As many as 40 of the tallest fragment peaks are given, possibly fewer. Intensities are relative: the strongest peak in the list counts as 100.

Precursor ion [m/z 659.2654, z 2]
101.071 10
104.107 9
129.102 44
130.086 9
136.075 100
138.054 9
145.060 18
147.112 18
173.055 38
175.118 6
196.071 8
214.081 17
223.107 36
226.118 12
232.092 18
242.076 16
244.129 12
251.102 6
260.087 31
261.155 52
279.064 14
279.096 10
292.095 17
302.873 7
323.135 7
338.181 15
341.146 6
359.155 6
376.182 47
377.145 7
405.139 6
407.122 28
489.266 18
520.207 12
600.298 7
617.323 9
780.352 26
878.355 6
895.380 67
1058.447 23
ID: DGSYDM[+31.9898]QIDNK, probability 90%
PTMs: dioxidation on M6
Formula: C52H80N14O24S
Bond coverage: 9 of 10
Taxon: Mus musculus
Fragment matches:
immonium Q: 101.071
y1-H2O+: 129.102
y1-NH3+: 130.086
immonium Y: 136.075
a2+: 145.060
y1+: 147.112
b2+: 173.055
int. SY-CO: 223.107
a3+: 232.092
b3-H2O+: 242.076
y2-NH3+: 244.129
int. SY: 251.102
b3+: 260.087
y2+: 261.155
int. DM[+31.9898]: 279.064
int. YD: 279.096
int. M[+31.9898]Q: 292.095
y3-NH3+: 359.155
y3+: 376.182
b4-H2O+: 405.139
int. DM[+31.9898]Q: 407.122
y4+: 489.266
int. DM[+31.9898]QI: 520.207
y5-NH3+: 600.298
y5+: 617.323
y6+: 780.352
y7-NH3+: 878.355
y7+: 895.380
y8+: 1058.447

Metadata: Sample: Mus musculus. The protein sample was treated with trypsin for digestion. Fragmentation by HCD; spectra measured on Q Exactive.